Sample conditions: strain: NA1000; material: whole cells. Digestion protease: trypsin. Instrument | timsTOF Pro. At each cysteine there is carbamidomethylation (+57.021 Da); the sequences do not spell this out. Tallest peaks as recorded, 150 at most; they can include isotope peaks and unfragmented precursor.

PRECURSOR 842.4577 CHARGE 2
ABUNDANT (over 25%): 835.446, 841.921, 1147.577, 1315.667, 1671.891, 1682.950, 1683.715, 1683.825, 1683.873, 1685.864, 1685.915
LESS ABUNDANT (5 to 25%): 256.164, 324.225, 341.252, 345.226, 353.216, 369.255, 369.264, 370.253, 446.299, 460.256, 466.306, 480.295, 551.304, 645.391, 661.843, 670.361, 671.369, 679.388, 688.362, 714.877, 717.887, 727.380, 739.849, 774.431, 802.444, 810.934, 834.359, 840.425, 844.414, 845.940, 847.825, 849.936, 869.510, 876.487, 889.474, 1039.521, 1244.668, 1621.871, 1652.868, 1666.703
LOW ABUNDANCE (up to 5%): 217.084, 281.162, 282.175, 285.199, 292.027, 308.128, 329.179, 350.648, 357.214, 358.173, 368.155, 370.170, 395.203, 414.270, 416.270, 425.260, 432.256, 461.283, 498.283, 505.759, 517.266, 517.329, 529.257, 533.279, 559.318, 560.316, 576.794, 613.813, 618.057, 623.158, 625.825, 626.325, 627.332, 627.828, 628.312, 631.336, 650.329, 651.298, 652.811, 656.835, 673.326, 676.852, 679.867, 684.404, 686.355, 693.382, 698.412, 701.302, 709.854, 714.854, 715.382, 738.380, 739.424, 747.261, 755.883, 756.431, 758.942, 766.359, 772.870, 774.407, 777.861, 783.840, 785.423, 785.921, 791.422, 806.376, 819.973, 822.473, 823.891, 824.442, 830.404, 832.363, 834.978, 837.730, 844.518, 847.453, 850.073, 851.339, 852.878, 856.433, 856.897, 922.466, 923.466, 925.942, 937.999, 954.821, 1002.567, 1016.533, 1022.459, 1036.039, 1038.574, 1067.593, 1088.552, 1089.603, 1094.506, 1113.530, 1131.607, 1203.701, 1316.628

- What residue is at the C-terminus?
  R, that is, arginine.

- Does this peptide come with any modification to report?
  Yes (deamidation on N13).

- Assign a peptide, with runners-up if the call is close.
  ALALPAPQYAEVN[+0.9840]GIR - 0.99

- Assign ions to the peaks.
  345.226 y3 +GIR; 460.256 y4 +N[+0.9840]; 559.318 y5 +V; 688.362 y6 +E; 922.466 y8 +YA; 1147.577 y10 +PQ; 1315.667 y12 +PA; 714.877 y13++ +L; 256.164 b3 +ALA; 369.255 b4 +L; 466.306 b5 +P; 670.361 y6-H2O; 353.216 int. ALPA; 628.312 int. PAPQYA; 671.369 y6-H2O 13C; 715.382 y13++ 13C

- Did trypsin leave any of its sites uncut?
  Zero missed sites.